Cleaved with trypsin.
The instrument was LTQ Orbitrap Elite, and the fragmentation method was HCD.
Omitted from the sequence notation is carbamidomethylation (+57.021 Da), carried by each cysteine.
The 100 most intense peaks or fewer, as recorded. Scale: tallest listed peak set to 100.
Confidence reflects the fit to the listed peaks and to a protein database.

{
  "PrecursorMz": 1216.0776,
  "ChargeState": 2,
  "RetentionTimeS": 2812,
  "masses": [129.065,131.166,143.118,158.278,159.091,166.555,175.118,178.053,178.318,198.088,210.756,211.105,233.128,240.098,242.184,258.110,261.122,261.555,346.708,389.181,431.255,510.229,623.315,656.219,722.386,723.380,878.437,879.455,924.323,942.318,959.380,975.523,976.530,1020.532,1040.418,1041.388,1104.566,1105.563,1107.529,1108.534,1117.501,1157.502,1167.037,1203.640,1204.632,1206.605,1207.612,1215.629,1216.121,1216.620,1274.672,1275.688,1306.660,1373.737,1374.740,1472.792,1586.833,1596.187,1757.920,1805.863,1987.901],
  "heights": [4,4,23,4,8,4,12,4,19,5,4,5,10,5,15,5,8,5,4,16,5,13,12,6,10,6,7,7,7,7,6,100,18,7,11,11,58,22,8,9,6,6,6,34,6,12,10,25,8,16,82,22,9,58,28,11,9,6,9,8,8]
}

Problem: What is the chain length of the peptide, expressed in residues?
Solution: Number of residues: 22.

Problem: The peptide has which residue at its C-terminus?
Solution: Residue: arginine (R).

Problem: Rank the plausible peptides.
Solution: EQWDDGNNVVAVEPGVVIGYDR - near certain, 99%

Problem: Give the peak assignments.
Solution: {"175.118": "y1+", "510.229": "y4+", "623.315": "y5+", "722.386": "y6+", "975.523": "y9+", "1104.566": "y10+", "1203.640": "y11+", "1274.672": "y12+", "1373.737": "y13+", "1472.792": "y14+", "1586.833": "y15+", "1757.920": "y17+", "879.455": "y17++", "258.110": "b2+", "1157.502": "b10+", "240.098": "b2-H2O+", "656.219": "b5-H2O+", "942.318": "b8-NH3+", "1040.418": "b9-H2O+", "1041.388": "b9-NH3+", "159.091": "imm W", "976.530": "y9+ iso1", "1105.563": "y10+ iso1", "1374.740": "y13+ iso1"}

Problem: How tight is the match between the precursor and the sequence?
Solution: m/z (calc) = 1216.0799; error = -1.9 ppm.